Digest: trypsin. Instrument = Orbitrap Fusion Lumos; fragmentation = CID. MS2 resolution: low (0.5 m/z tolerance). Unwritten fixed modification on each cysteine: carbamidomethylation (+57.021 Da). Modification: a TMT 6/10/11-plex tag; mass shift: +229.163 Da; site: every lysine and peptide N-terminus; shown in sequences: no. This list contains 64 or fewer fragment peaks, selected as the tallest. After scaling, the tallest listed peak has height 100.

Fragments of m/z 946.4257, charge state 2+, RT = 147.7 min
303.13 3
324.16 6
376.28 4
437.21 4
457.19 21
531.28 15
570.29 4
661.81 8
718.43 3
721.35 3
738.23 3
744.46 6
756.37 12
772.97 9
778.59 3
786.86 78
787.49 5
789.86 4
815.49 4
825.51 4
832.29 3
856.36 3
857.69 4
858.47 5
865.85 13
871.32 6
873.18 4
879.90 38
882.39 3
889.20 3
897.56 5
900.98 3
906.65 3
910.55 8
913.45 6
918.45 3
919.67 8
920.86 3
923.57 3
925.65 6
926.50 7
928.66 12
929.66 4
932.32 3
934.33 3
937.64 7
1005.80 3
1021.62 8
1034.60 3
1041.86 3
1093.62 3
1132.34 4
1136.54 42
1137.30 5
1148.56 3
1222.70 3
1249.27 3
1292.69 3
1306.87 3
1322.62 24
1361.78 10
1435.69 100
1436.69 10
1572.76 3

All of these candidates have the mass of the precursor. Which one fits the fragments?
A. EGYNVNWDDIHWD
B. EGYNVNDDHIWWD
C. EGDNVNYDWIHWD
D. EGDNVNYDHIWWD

Candidate C. b and y ion matches: 8 for A, 8 for B, 17 for C and 13 for D.

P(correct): 99%
Identified fragments: y2-NH3 (303.13); y3 (457.19); b3 (531.28); y4 (570.29); b5 (744.46); y5 (756.37); b11(2+) (786.86); b6 (858.47); y6 (871.32); b12(2+) (879.90); prec-H2O(2+) (937.64); b7 (1021.62); y7 (1034.60); b8 (1136.54); y8 (1148.56); b9 (1322.62); y10 (1361.78); b10 (1435.69); b10+i (1436.69); b11 (1572.76)